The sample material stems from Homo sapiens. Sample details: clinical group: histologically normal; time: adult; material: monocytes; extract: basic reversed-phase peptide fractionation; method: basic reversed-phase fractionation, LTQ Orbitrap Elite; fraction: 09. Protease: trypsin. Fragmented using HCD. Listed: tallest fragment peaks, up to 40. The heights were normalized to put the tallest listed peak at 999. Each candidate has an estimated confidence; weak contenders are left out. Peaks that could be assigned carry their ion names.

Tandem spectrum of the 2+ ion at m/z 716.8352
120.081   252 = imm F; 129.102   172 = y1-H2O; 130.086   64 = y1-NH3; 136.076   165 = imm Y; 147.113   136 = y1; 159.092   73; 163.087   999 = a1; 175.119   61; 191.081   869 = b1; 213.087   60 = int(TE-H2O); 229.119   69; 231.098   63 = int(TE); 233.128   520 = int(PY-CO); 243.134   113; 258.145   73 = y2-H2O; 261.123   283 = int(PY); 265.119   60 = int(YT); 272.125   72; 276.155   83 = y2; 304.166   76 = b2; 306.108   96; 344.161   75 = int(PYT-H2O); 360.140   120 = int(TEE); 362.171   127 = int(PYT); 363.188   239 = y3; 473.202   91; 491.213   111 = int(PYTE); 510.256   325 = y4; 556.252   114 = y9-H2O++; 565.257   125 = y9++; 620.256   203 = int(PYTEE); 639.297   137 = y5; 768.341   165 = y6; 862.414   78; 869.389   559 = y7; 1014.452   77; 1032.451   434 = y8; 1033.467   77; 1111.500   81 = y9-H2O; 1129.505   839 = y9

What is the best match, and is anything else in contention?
{"(+43.01)-FIPYTEEFSEK": "very strong"}

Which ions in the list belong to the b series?
b1 and b2.

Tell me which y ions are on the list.
y1, y2, y3, y4, y5, y6, y7, y8 and y9.

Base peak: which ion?
At m/z 163.087: a1, corresponding to the first residue (F), charge 1+, minus CO.